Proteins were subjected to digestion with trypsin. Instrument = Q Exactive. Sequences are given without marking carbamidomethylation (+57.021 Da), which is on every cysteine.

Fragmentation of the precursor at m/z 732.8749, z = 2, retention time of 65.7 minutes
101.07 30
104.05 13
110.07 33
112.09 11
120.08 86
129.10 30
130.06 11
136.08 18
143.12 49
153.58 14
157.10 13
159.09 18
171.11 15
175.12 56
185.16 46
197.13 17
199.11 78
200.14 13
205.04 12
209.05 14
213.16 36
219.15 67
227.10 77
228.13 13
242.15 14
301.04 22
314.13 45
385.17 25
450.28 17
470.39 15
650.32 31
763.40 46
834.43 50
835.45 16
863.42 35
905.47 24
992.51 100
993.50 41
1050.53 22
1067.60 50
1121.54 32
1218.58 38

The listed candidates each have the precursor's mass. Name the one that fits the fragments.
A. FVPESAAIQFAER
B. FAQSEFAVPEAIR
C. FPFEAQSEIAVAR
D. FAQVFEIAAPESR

It is A, FVPESAAIQFAER. The matched b and y ions number 6 for A, 1 for B, 1 for C and 2 for D.

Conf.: confident, 99%
Fragment assignments:
y1: 175.12
y5: 650.32
y6: 763.40
y7: 834.43
y8: 905.47
y9: 992.51
y10: 1121.54
y11: 1218.58
a2: 219.15
int(PES): 314.13
int(PESA): 385.17
imm. Q: 101.07
imm. R-NH3: 112.09
imm. F: 120.08